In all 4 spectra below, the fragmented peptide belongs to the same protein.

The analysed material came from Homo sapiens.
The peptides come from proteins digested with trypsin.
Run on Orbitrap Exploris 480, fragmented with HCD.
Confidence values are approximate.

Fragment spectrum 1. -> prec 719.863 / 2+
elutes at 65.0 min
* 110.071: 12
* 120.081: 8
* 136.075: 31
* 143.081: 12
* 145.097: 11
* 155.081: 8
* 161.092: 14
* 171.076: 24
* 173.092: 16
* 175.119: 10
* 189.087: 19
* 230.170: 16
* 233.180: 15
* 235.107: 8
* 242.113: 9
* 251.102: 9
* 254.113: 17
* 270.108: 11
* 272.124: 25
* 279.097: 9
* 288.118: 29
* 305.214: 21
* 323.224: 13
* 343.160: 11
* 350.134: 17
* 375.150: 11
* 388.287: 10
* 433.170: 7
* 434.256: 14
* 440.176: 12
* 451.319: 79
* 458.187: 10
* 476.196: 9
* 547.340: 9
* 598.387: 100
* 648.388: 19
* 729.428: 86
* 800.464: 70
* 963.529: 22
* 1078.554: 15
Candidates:
1. TSTADYAMFK(+304.21) 99%
Interpreted peaks: [(120.081, "imm(F)"), (136.075, "imm(Y)"), (145.097, "TA-CO internal"), (155.081, "TA-H2O internal"), (161.092, "a2"), (171.076, "b2-H2O"), (173.092, "TA internal"), (189.087, "b2"), (235.107, "YA internal"), (251.102, "DY-CO internal"), (270.108, "TAD-H2O internal"), (272.124, "b3-H2O"), (279.097, "DY internal"), (288.118, "TAD internal"), (305.214, "intact tag"), (343.160, "b4-H2O"), (350.134, "ADY internal"), (375.150, "STAD internal"), (451.319, "y1"), (458.187, "b5-H2O"), (476.196, "b5"), (598.387, "y2"), (729.428, "y3"), (800.464, "y4"), (963.529, "y5"), (1078.554, "y6")]

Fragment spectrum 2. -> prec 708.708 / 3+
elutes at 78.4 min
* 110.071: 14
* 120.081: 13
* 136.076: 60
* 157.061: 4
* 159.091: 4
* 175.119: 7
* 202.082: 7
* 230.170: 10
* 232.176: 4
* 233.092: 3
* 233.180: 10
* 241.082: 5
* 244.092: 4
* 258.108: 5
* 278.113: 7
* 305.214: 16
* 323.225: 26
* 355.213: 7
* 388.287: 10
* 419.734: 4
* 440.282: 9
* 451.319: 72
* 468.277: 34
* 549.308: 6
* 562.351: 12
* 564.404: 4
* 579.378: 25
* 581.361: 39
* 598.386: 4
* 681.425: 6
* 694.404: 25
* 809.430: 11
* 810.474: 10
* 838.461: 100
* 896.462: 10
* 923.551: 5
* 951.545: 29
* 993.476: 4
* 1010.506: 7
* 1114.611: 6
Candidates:
1. (+304.21)-YLQEIYNSN(+0.98)N(+0.98)QK(+304.21) 99%
Interpreted peaks: [(136.076, "imm(Y)"), (202.082, "NS internal"), (244.092, "N(+0.98)Q internal"), (258.108, "QE internal"), (278.113, "YN internal"), (305.214, "intact tag"), (440.282, "a1"), (451.319, "y1"), (468.277, "b1"), (562.351, "y2-NH3"), (579.378, "y2"), (581.361, "b2"), (681.425, "a3"), (694.404, "y3"), (809.430, "y4"), (838.461, "b4"), (896.462, "y5"), (923.551, "a5"), (951.545, "b5"), (993.476, "y6-NH3"), (1010.506, "y6"), (1114.611, "b6")]

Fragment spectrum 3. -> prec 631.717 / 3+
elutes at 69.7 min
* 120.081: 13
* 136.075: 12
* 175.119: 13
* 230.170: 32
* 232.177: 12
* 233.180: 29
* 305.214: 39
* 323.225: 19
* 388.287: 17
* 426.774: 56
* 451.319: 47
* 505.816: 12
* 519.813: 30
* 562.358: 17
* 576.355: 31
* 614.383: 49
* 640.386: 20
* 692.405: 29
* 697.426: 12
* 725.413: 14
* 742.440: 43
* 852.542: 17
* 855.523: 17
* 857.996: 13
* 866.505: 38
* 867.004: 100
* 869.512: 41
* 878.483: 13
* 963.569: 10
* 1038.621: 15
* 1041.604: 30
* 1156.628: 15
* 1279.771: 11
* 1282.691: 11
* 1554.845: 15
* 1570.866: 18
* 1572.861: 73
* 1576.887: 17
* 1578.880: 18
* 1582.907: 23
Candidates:
1. (+304.21)-K(+304.21)N(+0.98)WIQYK(+304.21) 99%
Interpreted peaks: [(136.075, "imm(Y)"), (305.214, "intact tag"), (426.774, "b2²⁺"), (451.319, "y1"), (519.813, "b3²⁺"), (576.355, "b4²⁺"), (614.383, "y2"), (640.386, "b5²⁺"), (725.413, "y3-NH3"), (742.440, "y3"), (852.542, "b2"), (855.523, "y4"), (1038.621, "b3"), (1041.604, "y5"), (1156.628, "y6"), (1279.771, "b5")]

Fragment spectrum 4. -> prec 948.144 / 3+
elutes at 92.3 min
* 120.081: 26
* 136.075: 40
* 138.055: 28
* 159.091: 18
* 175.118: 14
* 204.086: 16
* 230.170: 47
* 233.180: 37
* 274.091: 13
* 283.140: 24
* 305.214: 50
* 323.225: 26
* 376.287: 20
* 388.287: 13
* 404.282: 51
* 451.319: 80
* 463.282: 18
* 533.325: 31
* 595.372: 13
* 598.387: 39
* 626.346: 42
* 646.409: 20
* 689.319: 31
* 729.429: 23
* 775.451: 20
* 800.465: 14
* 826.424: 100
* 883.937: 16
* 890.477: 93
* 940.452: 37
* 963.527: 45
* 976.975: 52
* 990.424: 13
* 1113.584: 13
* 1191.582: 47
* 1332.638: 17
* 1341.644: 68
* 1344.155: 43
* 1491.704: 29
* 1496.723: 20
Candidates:
1. (+304.21)-VELEDWN(+0.98)GRTSTADYAMFK(+304.21) 99%
Interpreted peaks: [(120.081, "imm(F)"), (136.075, "imm(Y)"), (159.091, "imm(W)"), (305.214, "intact tag"), (376.287, "a1"), (404.282, "b1"), (451.319, "y1"), (533.325, "b2"), (598.387, "y2"), (646.409, "b3"), (729.429, "y3"), (775.451, "b4"), (800.465, "y4"), (826.424, "y12²⁺"), (883.937, "y13²⁺"), (890.477, "b5"), (940.452, "b14²⁺"), (963.527, "y5"), (976.975, "y14²⁺"), (1191.582, "b7")]

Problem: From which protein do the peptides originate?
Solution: Fibrinogen gamma chain (FGG, P02679).

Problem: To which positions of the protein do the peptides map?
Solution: YLQEIYNSNNQK (135-146), KNWIQYK (232-238), VELEDWNGRTSTADYAMFK (274-292), TSTADYAMFK (283-292).

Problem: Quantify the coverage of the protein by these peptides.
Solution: 38 of 453 residues; coverage 8%.